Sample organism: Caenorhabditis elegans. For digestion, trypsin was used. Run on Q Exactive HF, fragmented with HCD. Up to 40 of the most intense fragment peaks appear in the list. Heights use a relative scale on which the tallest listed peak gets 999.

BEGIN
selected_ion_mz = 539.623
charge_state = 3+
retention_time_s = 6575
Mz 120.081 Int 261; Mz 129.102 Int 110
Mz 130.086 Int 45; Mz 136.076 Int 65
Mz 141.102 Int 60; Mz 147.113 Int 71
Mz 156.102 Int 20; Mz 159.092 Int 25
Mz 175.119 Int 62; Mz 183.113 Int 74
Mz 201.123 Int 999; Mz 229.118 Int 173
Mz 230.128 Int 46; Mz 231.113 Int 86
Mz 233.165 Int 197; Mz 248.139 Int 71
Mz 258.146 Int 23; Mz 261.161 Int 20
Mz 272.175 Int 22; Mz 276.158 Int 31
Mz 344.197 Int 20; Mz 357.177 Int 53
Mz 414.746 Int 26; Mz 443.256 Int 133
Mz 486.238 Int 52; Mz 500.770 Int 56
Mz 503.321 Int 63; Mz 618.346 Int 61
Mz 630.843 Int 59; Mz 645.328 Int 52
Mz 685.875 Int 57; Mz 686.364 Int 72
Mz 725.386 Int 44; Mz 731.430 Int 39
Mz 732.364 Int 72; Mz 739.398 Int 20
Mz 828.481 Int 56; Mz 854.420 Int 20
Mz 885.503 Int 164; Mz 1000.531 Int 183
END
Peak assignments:
147.113 → y1 +K
276.158 → y2 +E
503.321 → y4 +KV
618.346 → y5 +D
731.430 → y6 +L
828.481 → y7 +P
414.746 → y7++
885.503 → y8 +G
443.256 → y8++
1000.531 → y9 +D
500.770 → y9++
630.843 → y11++ +FI
229.118 → b2 +DL
357.177 → b3 +Q
732.364 → b6 +FID
129.102 → y1-H2O
130.086 → y1-NH3
258.146 → y2-H2O
685.875 → y12-H2O++
686.364 → y12-NH3++
486.238 → b4-H2O
201.123 → a2
233.165 → int(FI-CO)
261.161 → int(FI)
120.081 → immonium F
Ranking:
* DLQFIDGPLDKVEK (confident, 99%)
Mods: none; Theoretical neutral mass: 1615.8457 Da; Matched intensity: 82%; Cleavages seen: 10 of 13; Protein match: Obg-like ATPase 1 (ola-1, P91917); Precursor neutral mass: 1615.847 Da; Residues the ladder does not order: D1-L2, F4-I5, K11-V12